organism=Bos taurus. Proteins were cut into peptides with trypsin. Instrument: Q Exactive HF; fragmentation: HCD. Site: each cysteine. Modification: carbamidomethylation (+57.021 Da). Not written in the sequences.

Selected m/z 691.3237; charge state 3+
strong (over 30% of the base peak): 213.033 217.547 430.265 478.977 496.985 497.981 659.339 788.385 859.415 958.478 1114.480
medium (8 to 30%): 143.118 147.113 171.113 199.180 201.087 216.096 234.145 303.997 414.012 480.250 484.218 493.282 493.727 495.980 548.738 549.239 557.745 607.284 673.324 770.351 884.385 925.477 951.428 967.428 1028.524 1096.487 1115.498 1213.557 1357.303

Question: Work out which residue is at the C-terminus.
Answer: K = lysine.

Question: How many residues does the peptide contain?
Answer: It has 19 residues.

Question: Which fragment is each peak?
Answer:
- 147.113: y1 +K
- 234.145: y2 +S
- 430.265: y4 +PV
- 659.339: y6 +ND
- 788.385: y7 +E
- 859.415: y8 +A
- 958.478: y9 +V
- 951.428: y17^2
- 171.113: b2 +AV
- 770.351: b7
- 884.385: b8 +N
- 1114.480: b10 +TE
- 557.745: b10^2
- 1213.557: b11 +V
- 607.284: b11^2
- 967.428: b9-H2O
- 484.218: b9-H2O^2
- 1096.487: b10-H2O
- 548.738: b10-H2O^2
- 549.239: b10-NH3^2
- 143.118: a2
- 201.087: internal AE
- 216.096: internal NT

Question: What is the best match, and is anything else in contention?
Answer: AVSM(+15.99)HEVNTEVAENDPVSK 0.99